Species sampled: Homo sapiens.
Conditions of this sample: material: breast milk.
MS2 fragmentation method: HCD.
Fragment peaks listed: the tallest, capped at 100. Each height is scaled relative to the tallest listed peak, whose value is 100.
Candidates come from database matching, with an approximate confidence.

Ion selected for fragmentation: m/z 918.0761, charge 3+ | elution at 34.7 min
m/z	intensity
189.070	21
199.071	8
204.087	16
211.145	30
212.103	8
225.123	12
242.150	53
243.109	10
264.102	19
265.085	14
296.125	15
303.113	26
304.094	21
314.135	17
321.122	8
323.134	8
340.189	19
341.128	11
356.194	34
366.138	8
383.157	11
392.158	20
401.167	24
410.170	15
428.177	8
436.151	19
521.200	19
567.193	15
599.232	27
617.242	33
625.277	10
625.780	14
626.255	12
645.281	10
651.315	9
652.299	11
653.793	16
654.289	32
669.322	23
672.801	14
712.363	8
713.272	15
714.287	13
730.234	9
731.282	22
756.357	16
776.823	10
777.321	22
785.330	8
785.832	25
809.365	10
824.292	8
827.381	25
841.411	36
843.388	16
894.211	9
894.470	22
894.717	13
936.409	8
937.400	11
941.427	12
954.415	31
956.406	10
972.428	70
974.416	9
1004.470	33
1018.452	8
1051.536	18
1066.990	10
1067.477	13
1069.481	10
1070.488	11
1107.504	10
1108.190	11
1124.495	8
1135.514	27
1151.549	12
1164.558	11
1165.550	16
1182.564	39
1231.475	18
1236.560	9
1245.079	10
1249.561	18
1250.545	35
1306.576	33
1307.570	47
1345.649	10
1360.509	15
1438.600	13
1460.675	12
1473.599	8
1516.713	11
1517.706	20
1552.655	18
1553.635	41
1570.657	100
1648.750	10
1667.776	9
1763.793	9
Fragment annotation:
| m/z | ion |
|---|---|
| 264.10 | y2 |
| 321.12 | y3 |
| 436.15 | y4 |
| 567.19 | y5 |
| 1231.48 | y10 |
| 1360.51 | y11 |
| 1473.60 | y12 |
| 1570.66 | y13 |
| 785.83 | y13++ |
| 242.15 | b2 |
| 356.19 | b3 |
| 669.32 | b6 |
| 756.36 | b7 |
| 843.39 | b8 |
| 972.43 | b9 |
| 1069.48 | b10 |
| 1182.56 | b11 |
| 303.11 | y3-H2O |
| 304.09 | y3-NH3 |
| 1552.66 | y13-H2O |
| 1553.64 | y13-NH3 |
| 776.82 | y13-H2O++ |
| 777.32 | y13-NH3++ |
| 225.12 | b2-NH3 |
| 651.32 | b6-H2O |
| 652.30 | b6-NH3 |
| 954.42 | b9-H2O |
| 1164.56 | b11-H2O |
| 1165.55 | b11-NH3 |
| 1236.56 | b22-NH3++ |
| 296.13 | internal-PSE-H2O |
| 314.14 | internal-PSE |
| 340.19 | internal-EPI |
| 401.17 | internal-PSES |
| 428.18 | internal-NPSE |
| 617.24 | internal-PSESSE |
| 712.36 | internal-PLESRE |
| 1070.49 | b10 iso1 |
Match: LQNPSESSEPIPLESREEYMN[Deamidated]GMN (0.98)
PTMs: deamidation on N21; Matched intensity: 47%; From protein: Alpha-S1-casein (CSN1S1, P47710); Location: 27-50; Precursor neutral mass: 2751.206 Da; Stretches of unproven order: L1-Q2, P4-E6, S15-Y19, M23-N24